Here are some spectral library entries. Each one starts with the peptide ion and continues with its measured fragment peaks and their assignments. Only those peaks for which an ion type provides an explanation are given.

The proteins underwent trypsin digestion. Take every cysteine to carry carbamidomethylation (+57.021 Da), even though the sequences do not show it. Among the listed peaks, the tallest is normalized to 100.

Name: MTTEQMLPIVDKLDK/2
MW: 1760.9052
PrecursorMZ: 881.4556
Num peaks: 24
316.129 3 b3-H2O
375.220 2 y3
445.166 5 b4-H2O
460.197 1 int(TTEQ)
463.181 6 b4
472.239 1 int(DKLD)
490.191 1 int(TEQM)
553.329 3 int(PIVDK)
573.225 4 b5-H2O
591.238 7 b5
618.332 3 y5
650.369 1 y11^2
717.416 4 y6
722.278 6 b6
765.411 2 y13^2
806.936 1 y14-H2O^2
815.948 1 y14^2
817.344 1 b7-H2O
835.364 8 b7
927.547 22 y8
1040.633 3 y9
1171.690 2 y10
1428.762 5 y12
1761.906 100 prec
Match probability: 99%

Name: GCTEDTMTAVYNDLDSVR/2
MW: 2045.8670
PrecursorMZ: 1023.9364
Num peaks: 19
448.145 3 b4
448.219 2 int(AVYN)
476.244 13 y4
589.331 3 y5
646.204 2 b6-H2O
664.219 2 b6
686.342 3 y6-H2O
742.853 2 y13^2
795.262 4 b7
818.397 6 y7
878.295 2 b8-H2O
896.304 1 b8
906.402 6 y16-H2O^2
967.339 7 b9
981.479 2 y8
1066.427 2 b10
1080.534 4 y9
1151.554 5 y10
2046.872 100 prec
Match probability: 99%

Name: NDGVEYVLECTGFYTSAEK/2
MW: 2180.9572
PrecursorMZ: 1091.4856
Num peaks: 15
287.095 4 b3
434.222 3 y4
498.176 2 b5-NH3
515.204 14 b5
661.239 4 b6-NH3
678.268 6 b6
698.329 2 y6
759.326 2 b7-H2O
777.337 22 b7
890.427 3 b8
902.420 3 y8
1003.466 2 y9
1019.463 3 b9
1292.539 2 y11
2181.962 100 prec
Match probability: 99%

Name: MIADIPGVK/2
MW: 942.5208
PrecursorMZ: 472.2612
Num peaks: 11
217.130 12 a2
254.147 1 int(PGV)
303.199 1 y3
400.251 45 y4
431.190 2 b4
513.334 9 y5
628.363 18 y6
681.396 3 y7-H2O
699.400 100 y7
794.462 1 y8-H2O
812.484 20 y8
Match probability: 99%